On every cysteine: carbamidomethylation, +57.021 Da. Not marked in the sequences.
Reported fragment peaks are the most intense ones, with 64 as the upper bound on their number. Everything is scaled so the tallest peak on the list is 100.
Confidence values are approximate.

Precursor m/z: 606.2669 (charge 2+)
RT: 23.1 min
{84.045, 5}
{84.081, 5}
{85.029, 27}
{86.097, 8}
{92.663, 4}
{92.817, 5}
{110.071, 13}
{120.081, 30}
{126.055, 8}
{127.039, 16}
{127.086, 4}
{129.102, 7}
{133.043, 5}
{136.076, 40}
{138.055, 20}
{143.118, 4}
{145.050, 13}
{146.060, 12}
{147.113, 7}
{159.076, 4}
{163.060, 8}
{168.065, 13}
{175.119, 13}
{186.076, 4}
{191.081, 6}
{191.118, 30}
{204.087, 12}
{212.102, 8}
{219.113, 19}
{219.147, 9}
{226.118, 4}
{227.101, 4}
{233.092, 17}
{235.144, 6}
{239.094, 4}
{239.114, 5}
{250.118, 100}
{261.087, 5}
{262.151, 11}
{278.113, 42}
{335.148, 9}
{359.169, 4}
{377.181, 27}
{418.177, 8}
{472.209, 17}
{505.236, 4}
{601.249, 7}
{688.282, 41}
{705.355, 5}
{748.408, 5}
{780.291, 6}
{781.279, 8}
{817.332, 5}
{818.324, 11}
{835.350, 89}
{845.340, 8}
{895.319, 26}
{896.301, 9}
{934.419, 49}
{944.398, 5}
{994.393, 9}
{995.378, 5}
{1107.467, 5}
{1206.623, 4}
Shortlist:
  NYVFSEHCR - 0.99
Mass error: +0.3 ppm
Explained intensity: 57%
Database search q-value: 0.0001
Source protein: Mucin-5B (MUC5B, Q9HC84)
Organism: Homo sapiens
Precursor neutral mass: 1210.519 Da
Order not fixed by the main ion series: N1-Y2
Peak annotations: 175.12 = y1 | 335.15 = y2 | 472.21 = y3 | 601.25 = y4 | 688.28 = y5 | 835.35 = y6 | 418.18 = y6^2 | 934.42 = y7 | 278.11 = b2 | 377.18 = b3 | 817.33 = y6-H2O | 818.32 = y6-NH3 | 261.09 = b2-NH3 | 359.17 = b3-H2O | 250.12 = a2 | 84.05 = Imm-E-H2O | 110.07 = Imm-H | 120.08 = Imm-F | 133.04 = Imm-C(cam) | 136.08 = Imm-Y

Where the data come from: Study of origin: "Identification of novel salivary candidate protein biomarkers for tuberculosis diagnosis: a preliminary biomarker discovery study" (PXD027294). Biological source: Homo sapiens. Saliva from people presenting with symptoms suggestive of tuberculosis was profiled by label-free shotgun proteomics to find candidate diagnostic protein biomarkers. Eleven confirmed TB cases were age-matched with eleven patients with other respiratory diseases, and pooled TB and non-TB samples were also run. The sample: material: saliva. The peptides come from proteins digested with trypsin. Which instrument and fragmentation? Q Exactive and HCD.